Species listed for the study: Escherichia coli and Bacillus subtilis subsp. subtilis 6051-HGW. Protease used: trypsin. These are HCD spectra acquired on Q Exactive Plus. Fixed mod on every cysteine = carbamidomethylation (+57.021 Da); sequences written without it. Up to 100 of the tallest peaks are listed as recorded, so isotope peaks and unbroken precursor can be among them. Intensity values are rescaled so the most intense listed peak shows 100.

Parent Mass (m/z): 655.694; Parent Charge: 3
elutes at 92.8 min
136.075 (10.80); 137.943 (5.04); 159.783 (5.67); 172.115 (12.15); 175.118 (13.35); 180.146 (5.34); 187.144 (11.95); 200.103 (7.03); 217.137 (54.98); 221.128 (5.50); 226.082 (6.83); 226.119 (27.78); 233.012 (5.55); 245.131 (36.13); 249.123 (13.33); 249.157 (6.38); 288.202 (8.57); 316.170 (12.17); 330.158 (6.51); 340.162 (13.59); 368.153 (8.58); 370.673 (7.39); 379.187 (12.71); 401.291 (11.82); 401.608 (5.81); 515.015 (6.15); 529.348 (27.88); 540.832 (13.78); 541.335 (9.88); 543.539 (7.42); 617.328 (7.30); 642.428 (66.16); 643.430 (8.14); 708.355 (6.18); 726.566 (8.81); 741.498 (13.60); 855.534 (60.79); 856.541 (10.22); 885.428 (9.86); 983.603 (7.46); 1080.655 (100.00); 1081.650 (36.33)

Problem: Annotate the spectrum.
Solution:
y1 175.12
internal-AQ 200.10
a2 217.14
internal-QP 226.12
b2 245.13
y2 288.20
b3 316.17
internal-PQN 340.16
y3 401.29
y4 529.35
y9++ 540.83
y9++ 13C 541.34
y5 642.43
y5 13C 643.43
y6 741.50
y7 855.53
y7 13C 856.54
b8 885.43
y8 983.60
y9 1080.66
y9 13C 1081.65

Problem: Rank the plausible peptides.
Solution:
1. MLAQANQQPQNVLQLLR, secure, 99%

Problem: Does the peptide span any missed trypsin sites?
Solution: No.

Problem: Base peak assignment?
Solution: The peak at m/z 1080.655 is assigned to y9, which represents the last 9 residues (PQNVLQLLR), charge 1+.